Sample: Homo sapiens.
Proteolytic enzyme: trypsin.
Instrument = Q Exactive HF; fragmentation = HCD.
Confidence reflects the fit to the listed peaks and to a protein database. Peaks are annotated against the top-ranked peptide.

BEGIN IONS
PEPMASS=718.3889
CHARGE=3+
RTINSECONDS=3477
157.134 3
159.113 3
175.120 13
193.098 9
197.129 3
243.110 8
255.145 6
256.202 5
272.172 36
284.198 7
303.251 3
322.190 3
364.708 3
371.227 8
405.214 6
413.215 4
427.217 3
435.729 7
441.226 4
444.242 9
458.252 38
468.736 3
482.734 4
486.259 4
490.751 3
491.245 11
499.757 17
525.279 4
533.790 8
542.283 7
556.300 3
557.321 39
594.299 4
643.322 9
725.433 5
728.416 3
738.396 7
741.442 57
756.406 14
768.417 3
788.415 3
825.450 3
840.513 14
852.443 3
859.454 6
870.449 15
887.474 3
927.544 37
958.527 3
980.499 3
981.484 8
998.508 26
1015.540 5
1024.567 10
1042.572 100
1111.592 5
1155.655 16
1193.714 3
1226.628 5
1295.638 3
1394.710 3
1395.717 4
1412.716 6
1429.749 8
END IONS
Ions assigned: 175.120 y1, 193.098 a2, 243.110 int(NQ), 255.145 y2-NH3, 256.202 int(VK[Propionyl]-CO), 272.172 y2, 284.198 int(VK[Propionyl]), 322.190 int(K[Propionyl]H), 371.227 y5++, 405.214 b3, 427.217 b7-NH3++, 435.729 b7++, 441.226 y3-NH3, 458.252 y3, 486.259 int(DSVK[Propionyl]), 490.751 b8-H2O++, 491.245 b8-NH3++, 499.757 b8++, 556.300 b9++, 557.321 y4, 643.322 b5, 728.416 a6, 738.396 b6-H2O, 741.442 y5, 756.406 b6, 840.513 y6, 852.443 b7-H2O, 870.449 b7, 927.544 y7, 958.527 y15-NH3++, 980.499 b8-H2O, 981.484 b8-NH3, 998.508 b8, 1024.567 y8-H2O, 1042.572 y8, 1111.592 b9, 1155.655 y9, 1226.628 b10, 1295.638 b11-H2O, 1394.710 b12-H2O, 1395.717 b12-H2O isotope, 1412.716 b12
Peptide: GYK[Propionyl]HTLNQIDSVK[Propionyl]VWPR, good, 90%
PTMs: propionylation on K3 and propionylation on K13
Calculated monoisotopic mass: 2152.1429 Da
Backbone bonds with an ion: 13 of 16
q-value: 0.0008
Observed mass: 2152.145 Da